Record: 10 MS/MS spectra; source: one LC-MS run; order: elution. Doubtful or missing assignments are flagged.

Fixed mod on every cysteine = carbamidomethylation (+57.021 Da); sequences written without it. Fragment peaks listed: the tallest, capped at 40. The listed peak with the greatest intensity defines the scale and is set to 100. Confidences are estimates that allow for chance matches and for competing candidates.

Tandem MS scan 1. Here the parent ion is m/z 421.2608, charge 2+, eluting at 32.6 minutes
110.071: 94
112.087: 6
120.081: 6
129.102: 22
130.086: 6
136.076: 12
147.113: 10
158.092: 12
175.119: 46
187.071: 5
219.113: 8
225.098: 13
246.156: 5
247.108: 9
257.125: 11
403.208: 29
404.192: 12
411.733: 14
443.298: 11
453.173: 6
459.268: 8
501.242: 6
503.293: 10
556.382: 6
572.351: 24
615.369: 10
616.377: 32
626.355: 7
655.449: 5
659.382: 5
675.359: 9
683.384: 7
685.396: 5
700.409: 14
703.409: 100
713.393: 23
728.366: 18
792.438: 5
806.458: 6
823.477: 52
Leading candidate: GEVLPAKK [90%]
Calculated monoisotopic mass: 840.5069 Da | Precursor error: +0.2 ppm | Matched intensity: 9% | Observed mass: 840.507 Da
What each peak is: y(1)-H2O+ (129.102) | y(1)-NH3+ (130.086) | y(1)+ (147.113) | b(2)+ (187.071) | y(4)+ (443.298) | y(5)+ (556.382) | y(6)+ (655.449)

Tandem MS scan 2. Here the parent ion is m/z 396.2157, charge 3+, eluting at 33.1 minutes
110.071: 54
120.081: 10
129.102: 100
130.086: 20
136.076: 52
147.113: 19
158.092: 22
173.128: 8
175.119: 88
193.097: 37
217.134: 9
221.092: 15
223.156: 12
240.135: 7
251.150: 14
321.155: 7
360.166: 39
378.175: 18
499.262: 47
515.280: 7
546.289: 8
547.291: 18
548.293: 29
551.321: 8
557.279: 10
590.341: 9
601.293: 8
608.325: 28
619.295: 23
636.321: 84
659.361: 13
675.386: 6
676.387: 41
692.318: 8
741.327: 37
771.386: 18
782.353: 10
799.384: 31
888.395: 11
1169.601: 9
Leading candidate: REVNHYLQK [99%]
Calculated monoisotopic mass: 1185.6255 Da | Precursor error: -0.2 ppm | Matched intensity: 50% | Observed mass: 1185.625 Da
What each peak is: H immonium (110.071) | y(1)-H2O+ (129.102) | y(1)-NH3+ (130.086) | Y immonium (136.076) | y(1)+ (147.113) | b(4)+ (499.262) | y(4)+ (551.321) | a(5)+ (608.325) | b(5)-NH3+ (619.295) | b(5)+ (636.321) | a(6)+ (771.386) | b(6)-NH3+ (782.353) | b(6)+ (799.384)

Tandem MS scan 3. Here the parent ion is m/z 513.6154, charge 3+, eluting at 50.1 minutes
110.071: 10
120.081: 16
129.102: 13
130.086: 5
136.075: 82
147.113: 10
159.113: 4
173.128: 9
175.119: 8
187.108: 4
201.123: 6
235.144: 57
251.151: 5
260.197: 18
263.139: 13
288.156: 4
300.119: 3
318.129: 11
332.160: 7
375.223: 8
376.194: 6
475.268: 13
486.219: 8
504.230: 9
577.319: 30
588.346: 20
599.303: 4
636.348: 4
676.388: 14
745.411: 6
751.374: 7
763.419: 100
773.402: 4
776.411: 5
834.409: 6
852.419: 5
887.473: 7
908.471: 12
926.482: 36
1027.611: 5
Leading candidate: HLVASGADTVLVSNR [90%]
Calculated monoisotopic mass: 1537.8213 Da | Precursor error: +2.0 ppm | Matched intensity: 14% | Observed mass: 1537.824 Da
What each peak is: H immonium (110.071) | y(1)+ (175.119) | b(2)+ (251.151) | y(3)+ (376.194) | y(4)+ (475.268) | y(5)+ (588.346) | b(7)+ (636.348) | b(8)+ (751.374) | b(9)-H2O+ (834.409) | b(9)+ (852.419)
Likely co-fragmented peptide: VYSVTTDLK (2+, m/z 513.28): y(1)+ (147.113) | y(2)+ (260.197) | b(2)+ (263.139) | y(3)+ (375.223) | y(5)+ (577.319) | y(6)+ (676.388) | y(7)+ (763.419) | y(8)+ (926.482)

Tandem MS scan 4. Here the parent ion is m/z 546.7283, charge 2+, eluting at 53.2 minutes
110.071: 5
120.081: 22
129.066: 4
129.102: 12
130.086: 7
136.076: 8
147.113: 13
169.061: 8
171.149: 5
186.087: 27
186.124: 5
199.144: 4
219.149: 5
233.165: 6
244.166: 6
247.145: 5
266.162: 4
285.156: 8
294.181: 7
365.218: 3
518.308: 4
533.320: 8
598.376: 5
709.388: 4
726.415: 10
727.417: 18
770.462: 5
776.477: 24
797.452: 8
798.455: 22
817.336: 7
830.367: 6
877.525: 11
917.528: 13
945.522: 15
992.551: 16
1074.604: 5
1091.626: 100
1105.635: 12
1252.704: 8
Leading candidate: MMEEYFSR [60%]
Observed mass: 1091.442 Da
What each peak is: F immonium (120.081) | Y immonium (136.076) | y(6)+ (830.367)

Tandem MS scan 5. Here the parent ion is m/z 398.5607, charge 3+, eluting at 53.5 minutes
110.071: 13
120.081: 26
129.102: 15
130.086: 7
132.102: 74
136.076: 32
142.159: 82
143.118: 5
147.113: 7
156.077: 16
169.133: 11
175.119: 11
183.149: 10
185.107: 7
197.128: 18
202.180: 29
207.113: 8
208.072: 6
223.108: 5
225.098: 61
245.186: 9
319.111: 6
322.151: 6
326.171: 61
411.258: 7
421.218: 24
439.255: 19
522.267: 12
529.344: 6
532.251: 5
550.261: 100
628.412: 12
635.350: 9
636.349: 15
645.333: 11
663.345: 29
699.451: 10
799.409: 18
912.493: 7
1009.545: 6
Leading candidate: LAPLYGEFKR [90%]
Calculated monoisotopic mass: 1192.6604 Da | Precursor error: -0.1 ppm | Matched intensity: 14% | Observed mass: 1192.660 Da
What each peak is: F immonium (120.081) | Y immonium (136.076) | y(1)+ (175.119) | y(5)+ (636.349) | y(6)+ (799.409) | y(7)+ (912.493) | y(8)+ (1009.545)

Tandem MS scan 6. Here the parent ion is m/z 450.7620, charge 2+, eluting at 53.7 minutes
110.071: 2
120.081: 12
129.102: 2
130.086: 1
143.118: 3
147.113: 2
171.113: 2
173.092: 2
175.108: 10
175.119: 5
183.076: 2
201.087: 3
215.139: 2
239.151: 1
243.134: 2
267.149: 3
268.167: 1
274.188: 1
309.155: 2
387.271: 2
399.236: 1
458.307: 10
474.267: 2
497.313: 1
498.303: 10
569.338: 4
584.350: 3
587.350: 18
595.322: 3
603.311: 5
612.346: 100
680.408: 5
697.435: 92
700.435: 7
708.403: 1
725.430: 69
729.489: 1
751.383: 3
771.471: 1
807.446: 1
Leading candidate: EAIEALVR [90%]
Calculated monoisotopic mass: 899.5076 Da | Precursor error: +2.0 ppm | Matched intensity: 14% | Observed mass: 899.509 Da
What each peak is: a(2)+ (173.092) | y(1)+ (175.119) | b(2)-H2O+ (183.076) | b(2)+ (201.087) | y(2)+ (274.188) | y(3)+ (387.271) | y(4)+ (458.307) | y(5)-H2O+ (569.338) | y(5)+ (587.350) | y(6)+ (700.435) | y(7)+ (771.471)

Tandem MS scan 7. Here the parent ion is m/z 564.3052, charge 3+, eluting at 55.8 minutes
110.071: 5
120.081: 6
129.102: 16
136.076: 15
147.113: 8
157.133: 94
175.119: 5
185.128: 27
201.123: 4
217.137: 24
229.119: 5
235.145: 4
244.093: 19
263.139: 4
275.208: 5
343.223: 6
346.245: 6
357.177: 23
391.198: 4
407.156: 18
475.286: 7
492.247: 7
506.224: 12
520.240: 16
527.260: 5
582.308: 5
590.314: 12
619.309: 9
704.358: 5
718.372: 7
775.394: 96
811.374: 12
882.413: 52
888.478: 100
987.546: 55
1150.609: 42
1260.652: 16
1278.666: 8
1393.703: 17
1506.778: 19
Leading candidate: AILDQYVIGQDEAKK [99%]
Calculated monoisotopic mass: 1689.8938 Da | Precursor error: +0.0 ppm | Matched intensity: 83% | Observed mass: 1689.894 Da
What each peak is: y(1)-H2O+ (129.102) | Y immonium (136.076) | y(1)+ (147.113) | a(2)+ (157.133) | b(2)+ (185.128) | internal LD-CO (201.123) | internal LD (229.119) | internal YV-CO (235.145) | internal DQ (244.093) | internal YV (263.139) | y(2)+ (275.208) | y(3)+ (346.245) | internal LDQ (357.177) | internal QYV (391.198) | internal DQY (407.156) | y(4)+ (475.286) | internal DQYV (506.224) | internal LDQY (520.240) | y(5)+ (590.314) | b(6)+ (704.358) | y(6)+ (718.372) | y(7)+ (775.394) | y(8)+ (888.478) | y(9)+ (987.546) | y(10)+ (1150.609) | y(11)-H2O+ (1260.652) | y(11)+ (1278.666) | y(12)+ (1393.703) | y(13)+ (1506.778)

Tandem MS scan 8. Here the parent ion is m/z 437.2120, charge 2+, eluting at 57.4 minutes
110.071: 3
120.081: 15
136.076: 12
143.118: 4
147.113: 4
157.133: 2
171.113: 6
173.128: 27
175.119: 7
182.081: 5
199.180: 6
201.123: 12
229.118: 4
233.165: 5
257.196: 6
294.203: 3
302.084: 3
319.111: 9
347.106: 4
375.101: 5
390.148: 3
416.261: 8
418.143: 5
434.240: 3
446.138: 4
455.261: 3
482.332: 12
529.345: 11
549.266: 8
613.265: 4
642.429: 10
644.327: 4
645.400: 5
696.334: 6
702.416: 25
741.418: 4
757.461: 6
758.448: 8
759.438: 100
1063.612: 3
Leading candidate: LFDFGM[Oxidation]K [90%]
Calculated monoisotopic mass: 872.4102 Da | Precursor error: -0.9 ppm | Matched intensity: 12% | Observed mass: 872.409 Da
What each peak is: F immonium (120.081) | y(1)+ (147.113) | a(2)+ (233.165) | y(4)-CH4SO+ (434.240) | y(5)-CH4SO+ (549.266) | y(5)+ (613.265) | y(6)-CH4SO+ (696.334)

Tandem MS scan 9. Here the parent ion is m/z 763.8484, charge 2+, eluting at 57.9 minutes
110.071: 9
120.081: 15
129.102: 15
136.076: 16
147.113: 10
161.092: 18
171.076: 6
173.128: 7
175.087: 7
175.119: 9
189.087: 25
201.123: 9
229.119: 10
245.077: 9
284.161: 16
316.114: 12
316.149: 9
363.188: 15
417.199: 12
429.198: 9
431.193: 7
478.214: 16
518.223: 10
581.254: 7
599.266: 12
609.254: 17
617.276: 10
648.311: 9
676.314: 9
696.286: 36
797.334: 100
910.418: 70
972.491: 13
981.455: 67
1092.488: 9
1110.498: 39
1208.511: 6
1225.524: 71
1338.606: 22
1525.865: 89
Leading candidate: TSLDEAITSMDSEK [99%]
Calculated monoisotopic mass: 1525.6818 Da | Precursor error: +0.3 ppm | Matched intensity: 76% | Observed mass: 1525.682 Da
What each peak is: y(1)-H2O+ (129.102) | y(1)+ (147.113) | a(2)+ (161.092) | b(2)-H2O+ (171.076) | internal SL-CO (173.128) | b(2)+ (189.087) | internal SL (201.123) | internal LD (229.119) | internal DE (245.077) | b(3)-H2O+ (284.161) | internal DEA (316.114) | internal SLD (316.149) | y(3)+ (363.188) | b(4)+ (417.199) | internal LDEA (429.198) | y(4)+ (478.214) | b(6)-H2O+ (599.266) | y(5)+ (609.254) | b(6)+ (617.276) | y(6)+ (696.286) | y(7)+ (797.334) | y(8)+ (910.418) | y(9)+ (981.455) | y(10)-H2O+ (1092.488) | y(10)+ (1110.498) | y(11)+ (1225.524) | y(12)+ (1338.606)

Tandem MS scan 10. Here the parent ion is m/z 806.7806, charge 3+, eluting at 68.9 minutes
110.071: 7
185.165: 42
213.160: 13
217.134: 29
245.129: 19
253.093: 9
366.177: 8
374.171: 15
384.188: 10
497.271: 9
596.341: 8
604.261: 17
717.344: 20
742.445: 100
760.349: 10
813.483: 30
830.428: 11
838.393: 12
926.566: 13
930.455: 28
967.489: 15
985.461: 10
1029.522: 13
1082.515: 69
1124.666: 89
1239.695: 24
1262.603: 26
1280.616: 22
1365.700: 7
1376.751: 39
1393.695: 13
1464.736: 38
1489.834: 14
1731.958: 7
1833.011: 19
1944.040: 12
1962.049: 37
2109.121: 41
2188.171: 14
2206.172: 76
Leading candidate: VIPFETEIIHDPTLAPGTQIVK [99%]
Calculated monoisotopic mass: 2417.3206 Da | Precursor error: -0.3 ppm | Matched intensity: 73% | Observed mass: 2417.320 Da
What each peak is: H immonium (110.071) | a(2)+ (185.165) | b(2)+ (213.160) | internal PF-CO (217.134) | internal PF (245.129) | internal HD (253.093) | internal IHD (366.177) | internal PFE (374.171) | internal PGTQ (384.188) | internal PGTQI (497.271) | internal PGTQIV (596.341) | internal PFETE (604.261) | internal PFETEI (717.344) | y(7)+ (742.445) | y(8)+ (813.483) | y(9)+ (926.566) | y(11)+ (1124.666) | y(12)+ (1239.695) | y(13)+ (1376.751) | y(14)+ (1489.834) | y(16)+ (1731.958) | y(17)+ (1833.011) | y(18)-H2O+ (1944.040) | y(18)+ (1962.049) | y(19)+ (2109.121) | y(20)-H2O+ (2188.171) | y(20)+ (2206.172)

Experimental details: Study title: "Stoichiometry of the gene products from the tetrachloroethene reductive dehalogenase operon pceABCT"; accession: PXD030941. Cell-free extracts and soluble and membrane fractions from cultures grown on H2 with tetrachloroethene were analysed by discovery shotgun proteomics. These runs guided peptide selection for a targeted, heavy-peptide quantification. Digestion: trypsin. Spectrometer: Orbitrap Exploris 480.